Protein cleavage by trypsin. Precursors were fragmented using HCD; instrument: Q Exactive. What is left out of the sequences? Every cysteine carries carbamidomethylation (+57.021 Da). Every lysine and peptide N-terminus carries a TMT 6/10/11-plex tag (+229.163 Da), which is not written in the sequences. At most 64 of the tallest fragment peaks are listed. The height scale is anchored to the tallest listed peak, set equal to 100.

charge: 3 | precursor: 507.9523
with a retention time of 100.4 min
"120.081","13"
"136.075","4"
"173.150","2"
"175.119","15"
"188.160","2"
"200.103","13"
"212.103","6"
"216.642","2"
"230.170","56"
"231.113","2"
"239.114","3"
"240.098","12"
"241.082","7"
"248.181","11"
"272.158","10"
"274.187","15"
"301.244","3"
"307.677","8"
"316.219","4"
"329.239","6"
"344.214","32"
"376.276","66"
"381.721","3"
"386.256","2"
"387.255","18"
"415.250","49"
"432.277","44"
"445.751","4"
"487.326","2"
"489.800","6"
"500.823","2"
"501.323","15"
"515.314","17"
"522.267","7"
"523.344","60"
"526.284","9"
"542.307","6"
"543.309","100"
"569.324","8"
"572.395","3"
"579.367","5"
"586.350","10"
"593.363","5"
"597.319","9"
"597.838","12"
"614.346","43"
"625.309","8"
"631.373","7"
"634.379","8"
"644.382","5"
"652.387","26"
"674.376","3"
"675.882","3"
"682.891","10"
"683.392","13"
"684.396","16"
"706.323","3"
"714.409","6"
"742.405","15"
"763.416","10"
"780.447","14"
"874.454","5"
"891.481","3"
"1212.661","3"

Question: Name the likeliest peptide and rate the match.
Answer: NAQAQQEFK [0.99]

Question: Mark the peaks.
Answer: imm(F) at 120.08, int(AQ) at 200.10, tag ion at 230.17, a1 at 316.22, b1 at 344.21, y1 at 376.28, y4-H2O²⁺ at 381.72, a2 at 387.26, b2 at 415.25, y5-H2O²⁺ at 445.75, a3 at 515.31, y2 at 523.34, b3-NH3 at 526.28, b3 at 543.31, a4 at 586.35, b4-NH3 at 597.32, b4 at 614.35, y3-H2O at 634.38, y3 at 652.39, a5 at 714.41, b5 at 742.41, y4-NH3 at 763.42, y4 at 780.45, y5-NH3 at 891.48

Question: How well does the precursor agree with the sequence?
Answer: Since the calculated m/z is 507.9524, the error works out to -0.1 ppm.

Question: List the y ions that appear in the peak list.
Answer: y1, y2, y3 and y4.

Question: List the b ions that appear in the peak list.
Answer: b1, b2, b3, b4 and b5.

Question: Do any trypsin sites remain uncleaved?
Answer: The peptide contains none.